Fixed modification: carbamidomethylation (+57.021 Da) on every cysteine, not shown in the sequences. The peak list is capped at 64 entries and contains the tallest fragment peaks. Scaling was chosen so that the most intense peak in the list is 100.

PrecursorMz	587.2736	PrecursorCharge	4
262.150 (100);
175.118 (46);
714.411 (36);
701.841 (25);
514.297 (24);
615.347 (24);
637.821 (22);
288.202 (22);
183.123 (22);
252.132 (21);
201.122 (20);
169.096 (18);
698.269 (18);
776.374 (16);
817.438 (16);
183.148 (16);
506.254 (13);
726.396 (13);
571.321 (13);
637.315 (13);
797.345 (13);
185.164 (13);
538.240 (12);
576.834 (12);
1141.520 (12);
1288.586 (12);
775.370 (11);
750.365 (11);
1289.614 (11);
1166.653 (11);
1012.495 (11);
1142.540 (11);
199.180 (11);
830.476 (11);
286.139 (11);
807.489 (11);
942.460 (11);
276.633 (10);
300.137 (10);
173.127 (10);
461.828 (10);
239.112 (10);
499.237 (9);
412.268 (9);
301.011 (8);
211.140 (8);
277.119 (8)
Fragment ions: 175.118 is y1+, 239.112 is b2+, 262.150 is y2+, 300.137 is int(PAM), 506.254 is y8++, 538.240 is b5+, 637.315 is y10++, 698.269 is b6+, 701.841 is y11++, 775.370 is y12++, 797.345 is b7+
Peptide matches:
* THPAMCVFEYVYFARPDSR (prob. 0.99)
Mods: only the fixed ones
Formula: C106H152N28O29S2
Calculated monoisotopic mass: 2345.0721 Da
Matched intensity: 35%
Bond coverage: 9 of 18
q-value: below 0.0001
Order not shown by the fragments: T1-H2, P3-M5, Y10-V11, Y12-D17

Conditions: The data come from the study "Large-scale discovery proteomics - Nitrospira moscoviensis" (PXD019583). Source species: Nitrospira moscoviensis. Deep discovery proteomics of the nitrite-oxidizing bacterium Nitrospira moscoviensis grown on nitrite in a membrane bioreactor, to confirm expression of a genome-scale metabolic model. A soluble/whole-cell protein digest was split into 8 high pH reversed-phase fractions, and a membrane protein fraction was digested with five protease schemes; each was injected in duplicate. Conditions of this sample: run type: fraction series; strain: M-1; genome: NZ_CP011801.1; material: cells; medium: NOB mineral salts medium with nitrite; setting: membrane bioreactor, steady state; extract: soluble protein fraction, high pH reversed-phase fractionated; fraction: high pH fraction 8. Proteins were proteolysed with trypsin. Spectrometer: Q Exactive.